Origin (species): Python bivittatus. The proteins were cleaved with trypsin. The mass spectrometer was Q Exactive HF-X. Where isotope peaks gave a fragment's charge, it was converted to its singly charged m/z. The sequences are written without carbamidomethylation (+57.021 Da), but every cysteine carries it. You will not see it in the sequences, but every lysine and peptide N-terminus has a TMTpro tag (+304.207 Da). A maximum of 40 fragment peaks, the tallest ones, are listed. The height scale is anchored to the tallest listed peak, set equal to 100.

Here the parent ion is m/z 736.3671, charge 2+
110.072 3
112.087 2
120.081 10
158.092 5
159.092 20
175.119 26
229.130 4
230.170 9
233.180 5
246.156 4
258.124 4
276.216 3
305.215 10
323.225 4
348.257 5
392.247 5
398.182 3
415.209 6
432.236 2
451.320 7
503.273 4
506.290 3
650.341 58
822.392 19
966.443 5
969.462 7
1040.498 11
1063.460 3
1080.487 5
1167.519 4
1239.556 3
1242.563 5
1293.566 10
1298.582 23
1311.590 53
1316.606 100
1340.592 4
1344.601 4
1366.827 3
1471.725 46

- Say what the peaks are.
  y1 +R 175.119; y2 +A 246.156; y3 +W 432.236; y4 +A 503.273; y5 +F 650.341; y9 966.443; y10 +N 1080.487; b1 +S 392.247; b2 +N 506.290; b6 822.392; b7 +F 969.462; b8 +A 1040.498; y1-NH3 158.092; y2-NH3 229.130; y3-NH3 415.209; y10-NH3 1063.460; prec 1471.725; imm R-NH3 112.087; imm F 120.081; imm W 159.092; tag ion 305.215

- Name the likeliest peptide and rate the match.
  SNGGSDFAWAR - 0.99

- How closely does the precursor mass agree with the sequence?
  Compared with the calculated m/z (736.3661), the error amounts to +1.4 ppm.

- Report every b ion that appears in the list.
  b1, b2, b6, b7 and b8.